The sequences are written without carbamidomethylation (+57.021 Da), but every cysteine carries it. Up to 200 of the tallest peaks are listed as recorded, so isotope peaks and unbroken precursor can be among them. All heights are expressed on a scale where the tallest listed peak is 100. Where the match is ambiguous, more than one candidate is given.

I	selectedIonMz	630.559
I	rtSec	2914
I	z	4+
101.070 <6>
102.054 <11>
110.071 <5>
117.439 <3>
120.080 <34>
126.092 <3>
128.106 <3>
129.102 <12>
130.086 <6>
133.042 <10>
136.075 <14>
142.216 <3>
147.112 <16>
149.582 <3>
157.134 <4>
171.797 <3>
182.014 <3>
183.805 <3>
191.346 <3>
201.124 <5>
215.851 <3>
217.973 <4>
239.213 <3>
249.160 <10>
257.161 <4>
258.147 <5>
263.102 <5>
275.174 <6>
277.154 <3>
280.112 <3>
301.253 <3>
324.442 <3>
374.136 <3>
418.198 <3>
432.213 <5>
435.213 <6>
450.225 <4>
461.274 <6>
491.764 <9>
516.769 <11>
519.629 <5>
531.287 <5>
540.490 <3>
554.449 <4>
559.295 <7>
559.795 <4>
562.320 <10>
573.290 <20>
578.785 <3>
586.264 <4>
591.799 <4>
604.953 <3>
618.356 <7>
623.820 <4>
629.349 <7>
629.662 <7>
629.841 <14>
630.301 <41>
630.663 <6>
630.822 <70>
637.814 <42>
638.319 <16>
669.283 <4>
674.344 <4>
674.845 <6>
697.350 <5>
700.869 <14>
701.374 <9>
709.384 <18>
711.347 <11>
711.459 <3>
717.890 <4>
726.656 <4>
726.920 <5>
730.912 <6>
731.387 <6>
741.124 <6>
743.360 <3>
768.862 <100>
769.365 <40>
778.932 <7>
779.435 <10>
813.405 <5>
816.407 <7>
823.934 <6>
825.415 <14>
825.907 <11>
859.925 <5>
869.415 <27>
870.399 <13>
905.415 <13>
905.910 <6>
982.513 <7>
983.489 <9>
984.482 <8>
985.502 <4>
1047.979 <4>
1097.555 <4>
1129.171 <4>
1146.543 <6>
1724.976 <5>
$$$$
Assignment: RGGQALRDAGYEFDICFTSVQK selected as M+1
Confidence: very likely
Modifications: only the fixed ones
Chemical formula: C109H168N32O35S
Calculated mass: 2517.2071 Da
Cleavages seen: 11 of 21
Source protein: Phosphoglycerate mutase 1 (PGAM1, P18669)
Location: 40-61
Organism: Homo sapiens
Order taken from the database: R1-G10, S19-V20
Peak identities: 101.070 -> immonium Q | 102.054 -> immonium E | 120.080 -> immonium F | 129.102 -> y1-H2O | 130.086 -> y1-NH3 | 133.042 -> immonium C(cam) | 136.075 -> immonium Y | 147.112 -> y1 | 257.161 -> y2-H2O | 258.147 -> y2-NH3 | 263.102 -> int(FD) | 275.174 -> y2 | 435.213 -> y7²⁺ | 461.274 -> y4 | 491.764 -> b10²⁺ | 562.320 -> y5 | 573.290 -> b11²⁺ | 637.814 -> b12²⁺ | 638.319 -> b12²⁺ 13C | 709.384 -> y6 | 711.347 -> b13²⁺ | 768.862 -> b14²⁺ | 769.365 -> b14²⁺ 13C | 816.407 -> b15-H2O²⁺ | 825.415 -> b15²⁺ | 869.415 -> y7 | 905.415 -> b16²⁺ | 905.910 -> b16²⁺ 13C | 982.513 -> b10

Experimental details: Sample from Homo sapiens. Digested with trypsin. Ions fragmented via HCD.